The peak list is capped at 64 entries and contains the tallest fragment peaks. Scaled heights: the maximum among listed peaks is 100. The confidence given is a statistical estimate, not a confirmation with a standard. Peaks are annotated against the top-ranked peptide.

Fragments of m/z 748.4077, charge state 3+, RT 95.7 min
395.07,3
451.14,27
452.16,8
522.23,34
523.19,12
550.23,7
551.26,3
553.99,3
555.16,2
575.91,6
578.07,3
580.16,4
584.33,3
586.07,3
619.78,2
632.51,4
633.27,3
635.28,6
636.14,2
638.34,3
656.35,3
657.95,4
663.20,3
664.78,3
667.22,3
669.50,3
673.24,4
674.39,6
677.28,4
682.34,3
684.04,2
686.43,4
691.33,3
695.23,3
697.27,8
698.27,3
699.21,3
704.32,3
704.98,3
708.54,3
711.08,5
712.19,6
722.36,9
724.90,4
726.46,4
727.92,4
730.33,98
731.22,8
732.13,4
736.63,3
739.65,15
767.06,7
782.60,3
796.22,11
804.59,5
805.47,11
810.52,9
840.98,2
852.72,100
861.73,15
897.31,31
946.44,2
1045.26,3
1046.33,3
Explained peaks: 451.14 -> y1+, 522.23 -> y2+, 635.28 -> y3+, 861.73 -> b13++, 897.31 -> b14++, 852.72 -> b13-H2O++, 796.22 -> b12-H2O++ or b12-NH3++, 452.16 -> y1+ M+1, 523.19 -> y2+ M+1, 636.14 -> y3+ M+1
Suggested sequence: [+304.2071]-NLTEEMAGLDETIAK[+304.2071]
Probability: 0.90
Modified residues: a TMTpro tag on the N-terminus and a TMTpro tag on K15
Formula: C84[13C]14H165N19[15N]4O33S
Calculated monoisotopic mass: 2242.2012 Da
Matched intensity: 43%
Residues the ladder does not order: N1-T12

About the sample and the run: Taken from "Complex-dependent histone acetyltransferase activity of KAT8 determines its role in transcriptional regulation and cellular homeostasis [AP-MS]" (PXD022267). The sample comes from Homo sapiens. Digestion protease: trypsin. Spectra from Orbitrap Fusion Lumos, fragmentation method CID. Expect fragment mass errors of up to 0.5 m/z.